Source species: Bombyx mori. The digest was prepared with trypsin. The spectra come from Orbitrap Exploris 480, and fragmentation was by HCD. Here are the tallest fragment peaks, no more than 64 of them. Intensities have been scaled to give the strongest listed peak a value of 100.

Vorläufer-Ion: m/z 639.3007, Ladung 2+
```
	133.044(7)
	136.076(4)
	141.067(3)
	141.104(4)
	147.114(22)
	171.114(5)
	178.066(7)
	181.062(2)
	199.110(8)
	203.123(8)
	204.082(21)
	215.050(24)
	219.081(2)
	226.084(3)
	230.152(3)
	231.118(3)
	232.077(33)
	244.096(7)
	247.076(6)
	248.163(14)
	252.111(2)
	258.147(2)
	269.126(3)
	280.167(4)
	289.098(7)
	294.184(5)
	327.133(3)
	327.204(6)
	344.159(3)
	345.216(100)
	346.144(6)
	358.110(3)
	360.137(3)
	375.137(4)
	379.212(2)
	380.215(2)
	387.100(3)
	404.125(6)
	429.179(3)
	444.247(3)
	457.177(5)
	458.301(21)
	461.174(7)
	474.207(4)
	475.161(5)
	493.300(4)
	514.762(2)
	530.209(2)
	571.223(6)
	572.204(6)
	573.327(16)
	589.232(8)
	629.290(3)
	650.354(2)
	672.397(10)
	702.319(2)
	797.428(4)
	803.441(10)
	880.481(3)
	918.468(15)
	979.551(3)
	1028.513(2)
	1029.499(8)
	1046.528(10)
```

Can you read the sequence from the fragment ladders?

A precursor at m/z 639.3007 with charge 2+ means a neutral mass of 1276.587 Da.

y series | from C-terminus | start H2O + H+ (19.018):
y1 147.114: +128.096 = K
y2 248.163: +101.049 = T
y3 345.216: +97.053 = P
y4 458.301: +113.085 = L/I
y5 573.327: +115.026 = D
y6 672.397: +99.070 = V
y7 803.441: +131.044 = M
y8 918.468: +115.027 = D
y9 1046.528: +128.060 = Q
Subtracting the last y ion from MH+: 231.07 = a gap that fits A + C(+57.02) (order open)

b ladder, read from the N-terminal end, beginning with a proton (1.007):
b2 232.077: +231.070 = a gap that fits A + C(+57.02) (order open)
b3 360.137: +128.060 = Q
b4 475.161: +115.024 = D

Putting the steps together: [gap 231.070]QDMVDLPTK. This is not a full sequence. Any L could be I.

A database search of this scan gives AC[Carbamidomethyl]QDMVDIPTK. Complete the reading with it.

AC[Carbamidomethyl] accounts for the 231.070 gap (calc. 231.068).
The whole peptide comes to 1276.579 Da, against 1276.587 measured.

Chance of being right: 0.99
Labelled peaks: 147.114 (y1) | 248.163 (y2) | 345.216 (y3) | 458.301 (y4) | 573.327 (y5) | 672.397 (y6) | 803.441 (y7) | 918.468 (y8) | 1046.528 (y9) | 232.077 (b2) | 360.137 (b3) | 475.161 (b4) | 230.152 (y2-H2O) | 327.204 (y3-H2O) | 1028.513 (y9-H2O) | 1029.499 (y9-NH3) | 514.762 (y9-H2O 2+) | 204.082 (a2) | 171.114 (int. PT-CO) | 199.110 (int. PT) | 203.123 (int. MV-CO) | 219.081 (int. DM-CO) | 231.118 (int. MV) | 244.096 (int. QD) | 247.076 (int. DM) | 289.098 (int. C[Carbamidomethyl]Q) | 346.144 (int. DMV) | 375.137 (int. QDM) | 404.125 (int. C[Carbamidomethyl]QD) | 461.174 (int. DMVD) | 474.207 (int. QDMV) | 133.044 (immonium C(cam))